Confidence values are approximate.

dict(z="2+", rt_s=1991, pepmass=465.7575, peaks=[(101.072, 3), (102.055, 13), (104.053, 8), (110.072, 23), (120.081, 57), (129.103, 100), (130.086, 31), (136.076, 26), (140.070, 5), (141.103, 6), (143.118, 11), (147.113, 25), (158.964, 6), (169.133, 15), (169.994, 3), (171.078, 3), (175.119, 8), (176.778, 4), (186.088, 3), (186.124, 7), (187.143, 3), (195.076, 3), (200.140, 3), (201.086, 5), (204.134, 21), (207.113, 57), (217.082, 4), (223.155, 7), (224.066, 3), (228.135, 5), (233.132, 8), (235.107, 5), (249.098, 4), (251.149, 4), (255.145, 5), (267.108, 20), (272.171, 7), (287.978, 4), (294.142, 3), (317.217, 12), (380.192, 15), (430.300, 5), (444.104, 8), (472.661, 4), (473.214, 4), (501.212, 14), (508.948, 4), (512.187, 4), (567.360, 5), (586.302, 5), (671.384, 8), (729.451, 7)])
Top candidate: SFEHIIGK
P(correct): 99%
Other possibilities: none
Mods: none
Elemental formula: C43H67N11O12
Error: +3.6 ppm
Share of listed intensity explained: 69%
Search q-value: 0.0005
Protein match: Fused response regulator of ato opeon, in two-component system with AtoS: response regulator sigma54 interaction protein (atoC, A0A0B7GZQ0)
Precursor neutral mass: 929.500 Da
Explained peaks: imm. E = 102.06, imm. H = 110.07, imm. F = 120.08, y1-H2O = 129.10, y1-NH3 = 130.09, y1 = 147.11, y2-H2O = 186.12, y2 = 204.13, a2 = 207.11, int. HI-CO = 223.16, b2 = 235.11, int. EH-H2O = 249.10, int. HI = 251.15, int. EH = 267.11, y3 = 317.22, int. EHI = 380.19, y4 = 430.30, a4 = 473.21, b4 = 501.21, y5 = 567.36

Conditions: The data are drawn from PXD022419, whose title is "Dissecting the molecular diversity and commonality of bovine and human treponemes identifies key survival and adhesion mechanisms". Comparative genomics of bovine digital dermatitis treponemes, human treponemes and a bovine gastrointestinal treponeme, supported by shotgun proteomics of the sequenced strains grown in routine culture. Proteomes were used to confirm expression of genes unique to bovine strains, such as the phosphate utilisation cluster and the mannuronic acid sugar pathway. Sample conditions: material: cell pellet. Proteins were digested with trypsin. Instrument: Q Exactive.